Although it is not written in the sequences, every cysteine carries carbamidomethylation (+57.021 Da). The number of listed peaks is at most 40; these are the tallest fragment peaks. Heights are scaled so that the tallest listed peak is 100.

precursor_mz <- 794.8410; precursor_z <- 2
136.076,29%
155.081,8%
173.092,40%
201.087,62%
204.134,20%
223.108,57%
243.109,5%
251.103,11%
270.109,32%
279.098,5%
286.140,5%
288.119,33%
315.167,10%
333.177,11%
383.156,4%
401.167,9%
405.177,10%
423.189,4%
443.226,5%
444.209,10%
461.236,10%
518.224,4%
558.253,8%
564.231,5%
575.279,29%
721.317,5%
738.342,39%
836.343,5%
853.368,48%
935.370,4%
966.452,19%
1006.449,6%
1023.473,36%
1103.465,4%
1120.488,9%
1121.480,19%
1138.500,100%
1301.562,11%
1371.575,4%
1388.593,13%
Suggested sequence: AESYN[Deamidated]GLDYNQEGK
How sure: 0.99
Backbone bonds with an ion: 11 of 13
From protein: Uncharacterized protein (Fjoh_2051, A5FI91)
Location: 40-53
Organism: Flavobacterium johnsoniae
Measured neutral mass: 1587.667 Da
Marked peaks:
204.134,y2
333.177,y3
461.236,y4
575.279,y5
738.342,y6
853.368,y7
966.452,y8
1023.473,y9
1138.500,y10
1301.562,y11
1388.593,y12
201.087,b2
288.119,b3
315.167,y3-H2O
443.226,y4-H2O
444.209,y4-NH3
558.253,y5-NH3
721.317,y6-NH3
836.343,y7-NH3
1006.449,y9-NH3
1120.488,y10-H2O
1121.480,y10-NH3
1371.575,y12-NH3
270.109,b3-H2O
173.092,a2
223.108,internal-SY-CO
243.109,internal-NQ
251.103,internal-SY
279.098,internal-YN[Deamidated]
286.140,internal-N[Deamidated]GL
401.167,internal-N[Deamidated]GLD
136.076,imm(Y)

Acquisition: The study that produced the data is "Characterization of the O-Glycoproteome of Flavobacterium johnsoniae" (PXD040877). This one is from Flavobacterium johnsoniae UW101. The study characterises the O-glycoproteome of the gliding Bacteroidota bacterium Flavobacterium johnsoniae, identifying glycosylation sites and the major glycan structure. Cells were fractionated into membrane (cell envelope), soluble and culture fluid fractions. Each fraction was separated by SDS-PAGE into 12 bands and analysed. Recorded for this sample: strain: UW101; extract: SDS-PAGE gel bands, trypsin digest. Cleavage enzyme: trypsin. Instrument for these spectra: Orbitrap Fusion Lumos.